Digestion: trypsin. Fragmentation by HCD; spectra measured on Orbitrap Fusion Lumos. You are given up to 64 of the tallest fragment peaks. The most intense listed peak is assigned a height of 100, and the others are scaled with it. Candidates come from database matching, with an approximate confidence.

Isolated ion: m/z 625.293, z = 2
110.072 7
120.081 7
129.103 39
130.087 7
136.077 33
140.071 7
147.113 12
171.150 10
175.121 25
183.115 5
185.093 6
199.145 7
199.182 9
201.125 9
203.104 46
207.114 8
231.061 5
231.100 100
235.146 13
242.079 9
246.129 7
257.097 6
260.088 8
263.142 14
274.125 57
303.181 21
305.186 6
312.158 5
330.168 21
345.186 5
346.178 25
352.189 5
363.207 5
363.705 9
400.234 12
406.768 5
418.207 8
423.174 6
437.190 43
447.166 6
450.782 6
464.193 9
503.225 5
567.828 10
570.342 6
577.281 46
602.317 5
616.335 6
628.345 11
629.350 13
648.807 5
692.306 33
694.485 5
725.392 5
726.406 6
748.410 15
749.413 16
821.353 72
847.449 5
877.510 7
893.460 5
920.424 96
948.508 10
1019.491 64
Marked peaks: y_1 +R (175.121), y_3 +C(cam)Q(deam) (464.193), y_4 +L (577.281), y_5 +D (692.306), y_6 +E (821.353), y_7 +V (920.424), y_8 +V (1019.491), b_2 +TE (231.100), b_3 +V (330.168), y_3-NH3 (447.166), b_3-H2O (312.158), a_2 (203.104), internal VV-CO (171.150), internal VV (199.145), internal LC(cam)-CO (246.129), internal LC(cam) (274.125)
Sequences that fit:
- TEVVEDLC(cam)Q(deam)R, probability 98%
Mods: carbamidomethylation on C8 and deamidation on Q9
Molecular formula: C50H84N14O21S
Matched intensity: 55%
Precursor neutral mass: 1248.571 Da
Order not fixed by the main ion series: T1-E2, C8-Q9